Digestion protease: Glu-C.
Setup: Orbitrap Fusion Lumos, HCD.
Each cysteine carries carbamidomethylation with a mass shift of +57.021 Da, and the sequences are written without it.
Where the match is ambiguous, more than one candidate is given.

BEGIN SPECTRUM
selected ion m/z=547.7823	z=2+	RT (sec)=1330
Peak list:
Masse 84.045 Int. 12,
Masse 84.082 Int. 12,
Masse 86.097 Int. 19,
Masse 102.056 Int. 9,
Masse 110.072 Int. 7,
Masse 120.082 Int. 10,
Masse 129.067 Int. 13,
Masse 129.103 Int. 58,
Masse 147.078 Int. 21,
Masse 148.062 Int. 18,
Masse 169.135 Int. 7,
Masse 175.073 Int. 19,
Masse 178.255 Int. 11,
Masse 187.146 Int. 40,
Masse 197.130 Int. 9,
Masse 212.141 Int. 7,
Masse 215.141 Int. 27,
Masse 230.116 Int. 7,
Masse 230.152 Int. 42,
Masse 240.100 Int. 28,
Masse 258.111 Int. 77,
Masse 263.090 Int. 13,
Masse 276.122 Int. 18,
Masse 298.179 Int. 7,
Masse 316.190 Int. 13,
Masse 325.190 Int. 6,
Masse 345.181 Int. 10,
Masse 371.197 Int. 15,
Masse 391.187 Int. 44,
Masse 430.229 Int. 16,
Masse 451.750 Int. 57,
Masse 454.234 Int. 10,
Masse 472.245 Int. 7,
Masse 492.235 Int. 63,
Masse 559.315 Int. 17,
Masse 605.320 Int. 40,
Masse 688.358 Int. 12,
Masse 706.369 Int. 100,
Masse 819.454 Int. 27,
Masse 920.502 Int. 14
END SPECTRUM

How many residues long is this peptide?
Peptide length = 10 residues.

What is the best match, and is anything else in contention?
SSTLTLTKDE (confident, 99%)

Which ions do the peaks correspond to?
84.045: imm. E-18, 84.082: imm. K-17, 86.097: imm. L/I, 102.056: imm. E, 147.078: a2, 148.062: y1, 175.073: b2, 187.146: TL-28 internal, 197.130: TL-18 internal, 212.141: TK-18 internal, 215.141: TL internal, 230.152: TK internal, 258.111: b3-18, 263.090: y2, 276.122: b3, 298.179: TLT-18 internal, 316.190: TLT internal, 345.181: TKD internal, 371.197: b4-18, 391.187: y3, 451.750: y8-18^2+, 472.245: b5-18, 492.235: y4, 605.320: y5, 688.358: y6-18, 706.369: y6, 819.454: y7, 920.502: y8

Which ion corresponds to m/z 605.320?
The peak at m/z 605.320 is assigned to y5, which represents the last 5 residues (LTKDE), charge 1+.

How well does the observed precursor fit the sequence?
The error is -0.2 ppm, given a calculated m/z of 547.7824.

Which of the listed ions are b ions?
b2 and b3.